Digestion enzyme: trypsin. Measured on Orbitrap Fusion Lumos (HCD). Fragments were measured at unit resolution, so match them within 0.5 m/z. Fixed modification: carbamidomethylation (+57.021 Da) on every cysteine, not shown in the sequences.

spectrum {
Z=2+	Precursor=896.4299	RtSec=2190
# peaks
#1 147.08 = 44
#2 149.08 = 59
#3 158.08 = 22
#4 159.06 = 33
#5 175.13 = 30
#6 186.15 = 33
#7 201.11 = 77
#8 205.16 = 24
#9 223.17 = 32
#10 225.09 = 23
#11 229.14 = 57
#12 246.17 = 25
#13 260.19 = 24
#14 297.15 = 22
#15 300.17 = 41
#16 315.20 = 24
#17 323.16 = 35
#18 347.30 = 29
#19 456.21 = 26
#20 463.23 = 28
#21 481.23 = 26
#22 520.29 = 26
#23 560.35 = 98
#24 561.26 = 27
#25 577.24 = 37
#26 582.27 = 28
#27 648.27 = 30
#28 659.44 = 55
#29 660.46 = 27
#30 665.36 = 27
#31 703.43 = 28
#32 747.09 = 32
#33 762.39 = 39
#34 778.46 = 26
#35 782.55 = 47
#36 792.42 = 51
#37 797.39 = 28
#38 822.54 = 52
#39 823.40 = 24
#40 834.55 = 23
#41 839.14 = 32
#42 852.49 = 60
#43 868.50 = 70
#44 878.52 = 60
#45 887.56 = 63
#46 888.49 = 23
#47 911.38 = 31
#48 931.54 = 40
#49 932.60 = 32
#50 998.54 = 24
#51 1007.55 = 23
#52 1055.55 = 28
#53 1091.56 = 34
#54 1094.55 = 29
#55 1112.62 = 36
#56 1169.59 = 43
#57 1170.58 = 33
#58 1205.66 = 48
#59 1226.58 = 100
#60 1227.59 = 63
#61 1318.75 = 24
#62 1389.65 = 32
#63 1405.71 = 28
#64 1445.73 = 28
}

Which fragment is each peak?
147.08 = y1; 260.19 = y2; 347.30 = y3; 834.55 = y7; 931.54 = y8; 1091.56 = y9; 1205.66 = y10; 1318.75 = y11; 1405.71 = y12; 703.43 = y12^2; 747.09 = y13^2; 782.55 = y14^2; 839.14 = y15^2; 229.14 = b2; 300.17 = b3; 1445.73 = b13; 456.21 = b5-18; 201.11 = a2; 887.56 = prec-18^2

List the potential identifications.
DIASSLNCPSREDSIK, confident, 99%